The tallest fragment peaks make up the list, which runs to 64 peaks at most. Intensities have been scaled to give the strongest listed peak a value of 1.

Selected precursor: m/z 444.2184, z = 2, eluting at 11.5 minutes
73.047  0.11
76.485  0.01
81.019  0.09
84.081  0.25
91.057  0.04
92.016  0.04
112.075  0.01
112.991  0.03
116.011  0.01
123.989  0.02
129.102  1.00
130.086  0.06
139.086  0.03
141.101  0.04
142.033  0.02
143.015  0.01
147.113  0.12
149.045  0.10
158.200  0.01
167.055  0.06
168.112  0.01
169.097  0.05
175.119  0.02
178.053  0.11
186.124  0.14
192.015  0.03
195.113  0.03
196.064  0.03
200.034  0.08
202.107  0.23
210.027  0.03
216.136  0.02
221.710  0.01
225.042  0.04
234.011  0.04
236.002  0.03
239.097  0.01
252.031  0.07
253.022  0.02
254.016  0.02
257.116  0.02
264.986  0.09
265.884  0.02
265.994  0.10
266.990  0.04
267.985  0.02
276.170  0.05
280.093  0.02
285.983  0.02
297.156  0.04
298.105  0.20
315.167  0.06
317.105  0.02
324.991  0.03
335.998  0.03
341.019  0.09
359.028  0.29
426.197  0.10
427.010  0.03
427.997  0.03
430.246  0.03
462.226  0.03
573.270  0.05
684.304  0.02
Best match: GKEFKC[+47.9847]K
Posterior probability: 90%
Molecular formula: C37H62N10O13S; Mass error: +0.4 ppm; Bond coverage: 5 of 6; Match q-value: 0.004; Neutral mass: 886.422 Da
Fragment assignments: 84.081 [immonium K-NH3] | 129.102 [y1-H2O] | 130.086 [y1-NH3] | 147.113 [y1] | 168.112 [b2-H2O] | 169.097 [b2-NH3] | 186.124 [b2] | 297.156 [b3-H2O] | 298.105 [y2] | 315.167 [b3] | 426.197 [y3] | 462.226 [b4] | 573.270 [y4] | 684.304 [y5-H2O]

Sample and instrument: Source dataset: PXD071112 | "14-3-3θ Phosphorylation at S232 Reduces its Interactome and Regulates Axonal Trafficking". Sample species: Mus musculus. Sample details: material: cerebral cortex; genotype: Cre control; sex: male; time: 3 months of age; extract: anti-14-3-3θ immunoprecipitation. Enzyme: trypsin. Note that the data were acquired on LTQ Orbitrap Velos with HCD fragmentation.